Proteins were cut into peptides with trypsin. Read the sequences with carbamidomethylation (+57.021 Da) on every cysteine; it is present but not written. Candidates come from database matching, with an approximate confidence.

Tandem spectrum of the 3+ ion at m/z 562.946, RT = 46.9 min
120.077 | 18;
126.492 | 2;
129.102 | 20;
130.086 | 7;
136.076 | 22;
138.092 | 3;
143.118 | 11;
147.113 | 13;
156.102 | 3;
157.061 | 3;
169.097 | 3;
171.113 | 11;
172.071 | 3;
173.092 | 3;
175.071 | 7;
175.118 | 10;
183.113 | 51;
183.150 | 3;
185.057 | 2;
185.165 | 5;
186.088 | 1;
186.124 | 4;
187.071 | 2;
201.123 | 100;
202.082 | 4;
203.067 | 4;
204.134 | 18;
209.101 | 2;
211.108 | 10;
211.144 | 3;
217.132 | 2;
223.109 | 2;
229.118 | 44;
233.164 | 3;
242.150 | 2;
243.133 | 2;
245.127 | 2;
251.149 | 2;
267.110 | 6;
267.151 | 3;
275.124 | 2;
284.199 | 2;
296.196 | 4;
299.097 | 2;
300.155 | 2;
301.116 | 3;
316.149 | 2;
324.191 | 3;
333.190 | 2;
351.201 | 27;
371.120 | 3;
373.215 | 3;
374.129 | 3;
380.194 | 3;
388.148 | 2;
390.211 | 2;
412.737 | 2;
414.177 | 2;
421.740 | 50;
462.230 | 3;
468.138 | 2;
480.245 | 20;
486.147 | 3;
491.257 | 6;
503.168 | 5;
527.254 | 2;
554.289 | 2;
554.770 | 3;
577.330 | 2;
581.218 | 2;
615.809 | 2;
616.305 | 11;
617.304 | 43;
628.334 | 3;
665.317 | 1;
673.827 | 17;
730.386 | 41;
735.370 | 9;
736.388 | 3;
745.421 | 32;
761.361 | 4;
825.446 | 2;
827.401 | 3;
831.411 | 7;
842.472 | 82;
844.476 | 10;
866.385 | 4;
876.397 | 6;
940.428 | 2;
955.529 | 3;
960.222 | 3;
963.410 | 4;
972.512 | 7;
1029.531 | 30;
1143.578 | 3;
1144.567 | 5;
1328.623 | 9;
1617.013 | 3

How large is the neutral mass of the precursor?
1685.816 Da [(m/z − 1.00728) × 3].

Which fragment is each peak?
[(147.113, "y1 +K"), (204.134, "y2 +G"), (351.201, "y3 +F"), (480.245, "y4 +E"), (617.304, "y5 +H"), (730.386, "y6 +I"), (972.512, "y8 +EI"), (1029.531, "y9 +G"), (1143.578, "y10 +N"), (615.809, "y11²⁺ +S"), (229.118, "b2 +EV"), (129.102, "y1-H2O"), (130.086, "y1-NH3"), (186.124, "y2-H2O"), (333.190, "y3-H2O"), (462.230, "y4-H2O"), (211.108, "b2-H2O"), (324.191, "b3-H2O"), (940.428, "b9-NH3"), (201.123, "a2"), (172.071, "internal NG"), (175.071, "internal DS-CO"), (185.057, "internal DS-H2O"), (187.071, "internal GE"), (202.082, "internal SN"), (203.067, "internal DS"), (243.133, "internal EI"), (251.149, "internal IH"), (267.110, "internal HE"), (300.155, "internal GEI"), (301.116, "internal NGE"), (316.149, "internal IDS"), (374.129, "internal DSNG"), (380.194, "internal IHE"), (388.148, "internal SNGE"), (414.177, "internal HEF")]

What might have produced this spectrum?
EVIDSNGEIIHEFGK (good, 90%)
Probably mixed in: GILPPATITSR (2+), giving b2 171.113, y1 175.118, b3 284.199, y5 577.330, y7 745.421, y8 842.472